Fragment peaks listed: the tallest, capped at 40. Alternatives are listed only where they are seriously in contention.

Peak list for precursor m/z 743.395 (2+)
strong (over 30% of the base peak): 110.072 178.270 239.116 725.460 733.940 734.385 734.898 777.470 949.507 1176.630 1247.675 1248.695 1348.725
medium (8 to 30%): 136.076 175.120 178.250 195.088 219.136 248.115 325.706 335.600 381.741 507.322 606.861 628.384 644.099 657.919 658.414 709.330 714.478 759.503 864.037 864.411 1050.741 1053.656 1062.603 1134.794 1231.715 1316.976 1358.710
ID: HTANLGDSGFLVVR (99%)
Modifications: none; Molecular formula: C65H104N20O20; Calculated monoisotopic mass: 1484.7736 Da; Bonds covered: 7 of 13; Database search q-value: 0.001; Protein: Protein phosphatase PTC7 homolog (PPTC7, Q8NI37); Protein positions: 152-165; Organism: Homo sapiens; Measured neutral mass: 1484.775 Da; Stretches of unproven order: G6-D7, S8-V13
Fragment annotation:
y1	175.12
y7	777.47
y9	949.51
y10	1062.60
y11	1176.63
y12	1247.68
y13	1348.73
b2	239.12
b7	709.33
prec-H2O²⁺	734.39
prec-NH3²⁺	734.90
immonium H	110.07

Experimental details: Taxon: Homo sapiens. The sample: clinical group: acute myeloid leukemia; extract: HLA-bound peptides (immunoprecipitation). The experiment did not involve protease digestion of the sample. The method of fragmentation was HCD.